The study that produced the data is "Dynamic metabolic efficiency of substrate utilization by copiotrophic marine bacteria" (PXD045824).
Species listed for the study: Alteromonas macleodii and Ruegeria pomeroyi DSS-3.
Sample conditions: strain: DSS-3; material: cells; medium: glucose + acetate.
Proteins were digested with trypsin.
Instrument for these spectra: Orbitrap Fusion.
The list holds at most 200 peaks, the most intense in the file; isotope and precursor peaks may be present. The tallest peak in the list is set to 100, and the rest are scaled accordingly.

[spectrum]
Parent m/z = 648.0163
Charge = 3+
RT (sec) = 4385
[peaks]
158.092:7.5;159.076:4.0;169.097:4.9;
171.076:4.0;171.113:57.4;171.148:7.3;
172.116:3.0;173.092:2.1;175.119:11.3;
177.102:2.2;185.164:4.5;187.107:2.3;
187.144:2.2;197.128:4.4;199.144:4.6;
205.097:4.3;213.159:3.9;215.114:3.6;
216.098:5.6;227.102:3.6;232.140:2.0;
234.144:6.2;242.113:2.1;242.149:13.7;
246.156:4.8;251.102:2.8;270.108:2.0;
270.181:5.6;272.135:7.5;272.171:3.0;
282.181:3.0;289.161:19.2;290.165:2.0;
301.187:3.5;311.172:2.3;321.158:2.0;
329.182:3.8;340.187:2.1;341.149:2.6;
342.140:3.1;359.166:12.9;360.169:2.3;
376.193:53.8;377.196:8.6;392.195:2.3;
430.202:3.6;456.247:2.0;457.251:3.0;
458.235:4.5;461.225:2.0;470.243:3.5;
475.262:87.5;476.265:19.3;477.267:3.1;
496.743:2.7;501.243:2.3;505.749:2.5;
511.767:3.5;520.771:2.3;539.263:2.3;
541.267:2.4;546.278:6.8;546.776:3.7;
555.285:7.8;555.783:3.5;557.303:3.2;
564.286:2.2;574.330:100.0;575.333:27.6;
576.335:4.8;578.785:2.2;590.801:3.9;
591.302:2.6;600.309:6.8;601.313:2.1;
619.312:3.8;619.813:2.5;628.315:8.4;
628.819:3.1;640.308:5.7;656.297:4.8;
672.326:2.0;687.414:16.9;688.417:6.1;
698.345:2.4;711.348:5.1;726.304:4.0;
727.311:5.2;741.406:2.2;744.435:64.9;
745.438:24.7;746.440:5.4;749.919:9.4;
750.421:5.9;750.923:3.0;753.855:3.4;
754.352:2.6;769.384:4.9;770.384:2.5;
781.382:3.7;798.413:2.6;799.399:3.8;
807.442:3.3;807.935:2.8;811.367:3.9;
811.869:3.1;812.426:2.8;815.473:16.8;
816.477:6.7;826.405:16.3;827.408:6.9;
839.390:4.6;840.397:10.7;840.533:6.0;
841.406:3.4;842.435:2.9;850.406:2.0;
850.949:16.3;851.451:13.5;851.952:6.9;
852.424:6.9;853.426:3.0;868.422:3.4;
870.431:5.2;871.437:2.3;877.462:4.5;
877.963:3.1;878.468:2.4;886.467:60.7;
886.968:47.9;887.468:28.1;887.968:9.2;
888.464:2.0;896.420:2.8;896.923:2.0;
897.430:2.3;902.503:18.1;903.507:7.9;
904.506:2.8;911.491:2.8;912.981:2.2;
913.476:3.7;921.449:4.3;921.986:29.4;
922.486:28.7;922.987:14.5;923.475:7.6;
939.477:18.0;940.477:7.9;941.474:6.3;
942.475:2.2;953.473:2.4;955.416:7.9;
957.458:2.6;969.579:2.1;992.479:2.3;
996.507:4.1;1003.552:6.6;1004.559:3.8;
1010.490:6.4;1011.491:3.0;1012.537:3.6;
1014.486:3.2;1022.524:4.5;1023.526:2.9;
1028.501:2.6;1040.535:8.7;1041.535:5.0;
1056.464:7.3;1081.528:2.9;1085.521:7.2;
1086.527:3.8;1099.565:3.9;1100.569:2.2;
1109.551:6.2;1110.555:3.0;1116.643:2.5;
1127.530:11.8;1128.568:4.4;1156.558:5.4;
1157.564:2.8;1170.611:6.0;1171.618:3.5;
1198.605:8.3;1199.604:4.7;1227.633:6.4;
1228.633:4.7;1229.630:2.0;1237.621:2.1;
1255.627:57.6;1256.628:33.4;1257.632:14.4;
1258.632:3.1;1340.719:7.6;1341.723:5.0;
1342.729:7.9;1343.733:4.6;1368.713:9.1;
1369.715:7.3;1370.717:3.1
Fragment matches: 158.092: y1-NH3, 159.076: int AS, 169.097: int VS-H2O, 171.113: b2, 171.148: int VV-CO, 172.116: b2 13C, 175.119: y1, 185.164: int IV-CO, 187.107: int VS, 199.144: int VV, 213.159: int IV, 215.114: y2-NH3, 216.098: int SAG, 227.102: int PE, 232.140: y2, 242.149: b3, 270.181: int GIV, 272.135: y3-NH3, 289.161: y3, 290.165: y3 13C, 301.187: a4, 311.172: b4-H2O, 329.182: b4, 340.187: int PEL, 359.166: y4-NH3, 360.169: y4-NH3 13C, 376.193: y4, 377.196: y4 13C, 430.202: int ASDR, 457.251: y5-H2O, 458.235: y5-NH3, 470.243: b9++, 475.262: y5, 476.265: y5 13C, 477.267: y5 13C2, 511.767: b10-H2O++, 520.771: b10++, 555.285: b11-H2O++, 555.783: b11-H2O++ 13C, 557.303: y6-NH3, 564.286: b11++, 574.330: y6, 575.333: y6 13C, 576.335: y6 13C2, 590.801: b12-H2O++, 591.302: b12-H2O++ 13C, 600.309: b6, 601.313: b6 13C, 619.312: b13-H2O++, 619.813: b13-H2O++ 13C, 628.315: b13++, 628.819: b13++ 13C, 687.414: y7, 688.417: y7 13C, 741.406: y15-NH3++, 744.435: y8, 745.438: y8 13C, 746.440: y8 13C2, 749.919: y15++, 750.421: y15++ 13C, 750.923: y15++ 13C2, 798.413: a8, 815.473: y9, 816.477: y9 13C, 826.405: b8, 827.408: b8 13C, 842.435: y17-NH3++, 850.949: y17++, 851.451: y17++ 13C, 851.952: y17++ 13C2, 877.462: y18-H2O++, 877.963: y18-H2O++ 13C, 878.468: y18-H2O++ 13C2, 886.467: y18++, 886.968: y18++ 13C, 887.468: y18++ 13C2, 887.968: y18++ 13C3, 902.503: y10, 903.507: y10 13C, 904.506: y10 13C2, 912.981: y19-H2O++, 913.476: y19-NH3++, 921.986: y19++, 922.486: y19++ 13C, 922.987: y19++ 13C2, 1003.552: y11, 1004.559: y11 13C, 1012.537: a10, 1022.524: b10-H2O, 1023.526: b10-H2O 13C, 1040.535: b10, 1041.535: b10 13C, 1109.551: b11-H2O, 1110.555: b11-H2O 13C, 1116.643: y12, 1170.611: a12, 1171.618: a12 13C, 1198.605: b12, 1199.604: b12 13C, 1227.633: a13, 1228.633: a13 13C, 1229.630: a13 13C2, 1237.621: b13-H2O, 1255.627: b13, 1256.628: b13 13C, 1257.632: b13 13C2, 1258.632: b13 13C3, 1340.719: a14, 1341.723: a14 13C, 1342.729: y14, 1343.733: y14 13C, 1368.713: b14, 1369.715: b14 13C, 1370.717: b14 13C2
Likeliest peptide: VAASDRPELTSAGIVVSGGR
Estimated confidence: 0.99
Mods: none | Molecular formula: C81H140N26O29 | Share of listed intensity explained: 79% | Bonds covered: 18 of 19 | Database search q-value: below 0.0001 | Taxon: Ruegeria pomeroyi | Neutral mass: 1941.027 Da | Order not shown by the fragments: P7-E8